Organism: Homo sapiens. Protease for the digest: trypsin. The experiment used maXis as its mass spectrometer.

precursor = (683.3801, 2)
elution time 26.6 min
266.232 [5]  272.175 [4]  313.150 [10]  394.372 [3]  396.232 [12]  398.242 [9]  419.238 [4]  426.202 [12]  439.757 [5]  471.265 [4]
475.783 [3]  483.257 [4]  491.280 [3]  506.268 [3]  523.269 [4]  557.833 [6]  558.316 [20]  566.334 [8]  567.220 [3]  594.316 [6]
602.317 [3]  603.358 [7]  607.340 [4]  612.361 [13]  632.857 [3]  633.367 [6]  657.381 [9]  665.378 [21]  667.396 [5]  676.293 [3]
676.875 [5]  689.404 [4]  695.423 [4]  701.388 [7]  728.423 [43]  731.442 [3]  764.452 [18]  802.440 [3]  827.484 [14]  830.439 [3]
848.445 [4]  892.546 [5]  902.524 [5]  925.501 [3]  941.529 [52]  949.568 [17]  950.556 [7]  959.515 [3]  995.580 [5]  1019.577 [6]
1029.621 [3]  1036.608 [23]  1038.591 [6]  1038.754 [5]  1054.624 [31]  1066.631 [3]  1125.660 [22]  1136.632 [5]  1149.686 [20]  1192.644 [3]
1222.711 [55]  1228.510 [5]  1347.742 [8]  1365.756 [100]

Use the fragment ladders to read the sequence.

The precursor ion (m/z 683.3801, charge 2+) has a neutral mass of 1364.746 Da.

y series read C-terminus first; origin at water plus a proton (19.018):
y2 272.175: +253.157 = a gap consistent with P + R
y3 419.238: +147.063 = F
y5 665.378: +246.140 = a gap consistent with F + V
y6 764.452: +99.074 = V
y7 892.546: +128.094 = K
y8 949.568: +57.022 = G
y9 1036.608: +87.040 = S
y10 1149.686: +113.078 = L/I
Interval from the last y ion to the full peptide (MH+): 216.07 = a gap consistent with D + T, or E + S

Reading the b ions from the N-terminus, with a proton (1.007) as the start:
b(n) 602.317: +601.310 = a gap, left open
b(n) 701.388: +99.071 = V
b(n) 848.445: +147.057 = F

From b 848.445, y 419.238 and the neutral mass: 99.08 = V

Together the steps give [216.07 Da]LSGKVFVF[253.157 Da], with each open stretch written as its mass. I and L are not distinguished.

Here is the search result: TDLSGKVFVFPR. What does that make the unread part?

The gap of 216.07 is TD, calculated 216.075.
The gap of 253.157 is PR, calculated 253.154.
The whole peptide comes to 1364.745 Da, against 1364.746 measured.

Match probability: 0.99
Interpreted peaks: 1365.756 p, 1036.608 y9, 665.378 y5, 1149.686 y10, 764.452 y6, 949.568 y8, 566.334 y10-18^2, 701.388 b7, 1019.577 y9-17, 892.546 y7, 848.445 b8, 272.175 y2, 419.238 y3, 602.317 b6, 632.857 y11^2, 830.439 b8-18